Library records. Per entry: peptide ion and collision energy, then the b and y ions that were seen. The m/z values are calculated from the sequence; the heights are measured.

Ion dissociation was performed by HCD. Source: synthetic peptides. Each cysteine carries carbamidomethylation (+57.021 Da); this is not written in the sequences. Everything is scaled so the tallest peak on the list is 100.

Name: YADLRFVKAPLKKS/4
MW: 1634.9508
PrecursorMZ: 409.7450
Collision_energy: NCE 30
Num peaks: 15
106.050 12 y1+
234.145 29 y2+
235.108 21 b2+
286.692 100 y5++
322.211 33 y6++
350.135 8 b3+
362.240 25 y3+
386.258 8 y7++
429.615 54 y11+++
467.957 38 y12+++
475.324 12 y4+
491.636 92 y13+++
572.377 67 y5+
643.414 17 y6+
771.509 4 y7+

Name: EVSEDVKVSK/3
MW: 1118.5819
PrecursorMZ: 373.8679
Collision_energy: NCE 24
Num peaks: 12
147.113 2 y1+
229.118 1 b2+
234.145 2 y2+
280.692 11 y5++
333.213 4 y3+
338.205 8 y6++
402.727 8 y7++
446.243 100 y8++
461.308 4 y4+
495.777 2 y9++
560.377 3 y5+
675.404 12 y6+

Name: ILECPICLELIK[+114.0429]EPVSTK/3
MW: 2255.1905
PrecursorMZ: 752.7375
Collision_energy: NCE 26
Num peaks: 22
147.113 9 y1+
227.175 52 b2+
335.193 12 y3+
356.218 15 b3+
451.751 9 y7++
508.293 16 y8++
516.249 9 b4+
531.314 27 y5+
564.835 6 y9++
660.356 21 y6+
726.385 11 b6+
765.913 6 y12++
870.982 100 y14++
886.416 6 b7+
902.494 40 y7+
950.997 68 y15++
999.500 8 b8+
1015.518 91 y16++
1072.061 22 y17++
1128.543 11 b9+
1241.627 10 b10+
1257.705 9 y10+

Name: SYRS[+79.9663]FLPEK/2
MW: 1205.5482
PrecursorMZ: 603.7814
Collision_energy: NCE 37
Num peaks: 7
147.113 100 y1+
276.155 20 y2+
373.208 90 y3+
407.204 15 b3+
486.292 7 y4+
574.202 6 b4+
834.355 31 b6+

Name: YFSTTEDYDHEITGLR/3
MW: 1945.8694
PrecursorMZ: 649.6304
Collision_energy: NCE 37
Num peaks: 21
175.119 83 y1+
288.203 7 y2+
311.139 27 b2+
345.224 20 y3+
413.233 36 y7++
446.272 49 y4+
470.746 11 y8++
552.278 23 y9++
559.356 55 y5+
609.791 19 y10++
674.312 13 y11++
688.399 71 y6+
724.836 23 y12++
775.360 15 y13++
818.876 15 y14++
825.458 100 y7+
940.485 43 y8+
1103.548 31 y9+
1218.575 36 y10+
1347.618 17 y11+
1448.665 13 y12+

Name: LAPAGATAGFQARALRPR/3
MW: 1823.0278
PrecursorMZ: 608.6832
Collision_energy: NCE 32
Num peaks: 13
175.119 3 y1+
185.128 10 b2+
272.172 3 y2+
282.181 3 b3+
586.344 13 y10++
621.863 17 y11++
672.386 35 y12++
707.905 14 y13++
736.416 100 y14++
771.934 68 y15++
776.939 3 b16++
820.461 38 y16++
855.979 3 y17++

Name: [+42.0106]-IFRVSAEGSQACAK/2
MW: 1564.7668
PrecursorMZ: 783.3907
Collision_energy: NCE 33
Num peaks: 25
147.113 67 y1+
218.150 69 y2+
378.181 100 y3+
423.229 15 b7++
449.218 48 y4+
451.740 10 b8++
459.271 22 b3+
495.256 14 b9++
558.340 10 b4+
577.276 11 y5+
594.804 22 b11++
645.372 33 b5+
716.409 33 b6+
721.330 21 y7+
845.452 63 b7+
850.372 10 y8+
902.473 46 b8+
921.409 15 y9+
989.505 46 b9+
1008.441 21 y10+
1107.510 16 y11+
1117.564 37 b10+
1188.601 60 b11+
1348.631 33 b12+
1419.669 19 b13+

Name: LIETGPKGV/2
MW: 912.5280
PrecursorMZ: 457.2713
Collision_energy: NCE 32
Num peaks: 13
118.086 3 y1+
175.108 4 y2+
227.175 47 b2+
229.142 2 y5++
303.203 10 y3+
344.187 1 y7++
356.218 5 b3+
400.255 37 y4+
457.277 53 y5+
514.287 1 b5+
558.325 56 y6+
687.367 100 y7+
800.451 22 y8+

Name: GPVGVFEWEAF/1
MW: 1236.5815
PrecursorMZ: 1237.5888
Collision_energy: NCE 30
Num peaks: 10
155.081 22 b2+
166.086 16 y1+
254.150 87 b3+
311.171 62 b4+
410.240 100 b5+
557.308 55 b6+
686.351 76 b7+
872.430 62 b8+
1001.473 54 b9+
1072.510 23 b10+

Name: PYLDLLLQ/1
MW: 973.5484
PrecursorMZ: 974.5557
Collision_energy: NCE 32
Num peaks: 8
147.076 5 y1+
260.160 8 y2+
261.123 36 b2+
374.207 27 b3+
489.234 100 b4+
602.318 62 b5+
715.403 38 b6+
828.487 5 b7+

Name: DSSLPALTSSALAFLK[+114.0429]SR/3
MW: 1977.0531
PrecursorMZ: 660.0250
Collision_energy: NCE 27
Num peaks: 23
175.119 1 y1+
203.066 5 b2+
262.151 5 y2+
290.098 10 b3+
382.724 2 y5++
403.182 5 b4+
418.243 1 y6++
504.289 8 y3+
617.373 8 y4+
647.859 2 y11++
704.401 3 y12++
739.920 2 y13++
764.441 13 y5+
788.446 100 y14++
835.478 14 y6+
844.988 5 y15++
888.504 4 y16++
948.562 7 y7+
1019.600 4 y8+
1106.632 4 y9+
1193.664 5 y10+
1294.711 5 y11+
1407.795 1 y12+